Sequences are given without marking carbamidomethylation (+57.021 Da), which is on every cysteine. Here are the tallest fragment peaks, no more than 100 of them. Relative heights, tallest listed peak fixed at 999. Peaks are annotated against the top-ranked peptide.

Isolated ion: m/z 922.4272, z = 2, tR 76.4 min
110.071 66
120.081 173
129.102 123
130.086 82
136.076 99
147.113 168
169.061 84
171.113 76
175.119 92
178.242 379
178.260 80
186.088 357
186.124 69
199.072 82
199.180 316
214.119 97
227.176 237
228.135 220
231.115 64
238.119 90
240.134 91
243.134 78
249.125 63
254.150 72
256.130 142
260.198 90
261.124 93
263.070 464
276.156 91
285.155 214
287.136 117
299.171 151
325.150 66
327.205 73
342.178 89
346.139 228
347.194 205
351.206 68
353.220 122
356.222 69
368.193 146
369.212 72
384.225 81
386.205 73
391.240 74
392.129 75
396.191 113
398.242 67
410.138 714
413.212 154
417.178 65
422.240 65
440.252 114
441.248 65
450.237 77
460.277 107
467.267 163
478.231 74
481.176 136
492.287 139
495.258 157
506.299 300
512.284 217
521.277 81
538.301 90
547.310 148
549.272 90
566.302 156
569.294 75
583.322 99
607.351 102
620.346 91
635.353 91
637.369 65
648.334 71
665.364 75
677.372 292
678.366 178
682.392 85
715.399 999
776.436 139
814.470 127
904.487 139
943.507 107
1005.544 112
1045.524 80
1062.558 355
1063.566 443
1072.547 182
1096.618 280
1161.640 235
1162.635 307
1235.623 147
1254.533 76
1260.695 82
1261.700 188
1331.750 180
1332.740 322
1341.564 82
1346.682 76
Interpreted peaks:
147.11 y1 +K
276.16 y2 +E
347.19 y3 +A
460.28 y4 +I
547.31 y5 +S
715.40 y7 +PA
814.47 y8 +V
943.51 y9 +E
1072.55 y10 +E
1235.62 y11 +Y
263.07 b2 +M[Oxidation]D
410.14 b3 +F
481.18 b4 +A
129.10 y1-H2O
130.09 y1-NH3
199.07 b2-CH4SO
346.14 b3-CH4SO
392.13 b3-H2O
417.18 b4-CH4SO
238.12 int PAS-H2O
256.13 int PAS
369.21 int PASI
440.25 int PASIA
569.29 int PASIAE
120.08 imm. F
136.08 imm. Y
Hits: {"M[Oxidation]DFAQYEEVPASIAEK": "99%"}
Modified residues: oxidation on M1
Formula: C81H122N18O29S
Intensity explained: 33%
Residues whose order the peaks leave open: M1-D2, P10-A11
Further peaks fit a co-eluting peptide: ANLNVAVVGTGAVGQTMLK/2 at m/z 922.01, with b2 186.09, y2 260.20, b3 299.17, y3 391.24, b4 413.21, y4 492.29, b5 512.28, b6 583.32, y5 620.35, b7 682.39, y7 776.44, y10 1005.54, y11 1062.56, y13 1260.70

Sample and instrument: The sample originates from Moorella thermoacetica ATCC 39073. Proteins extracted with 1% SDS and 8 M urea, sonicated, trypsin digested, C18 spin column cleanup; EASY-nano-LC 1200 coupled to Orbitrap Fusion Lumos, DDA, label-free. Recorded for this sample: strain: ATCC 39073. Proteolysis: trypsin. Data were collected with HCD fragmentation on Orbitrap Fusion Lumos.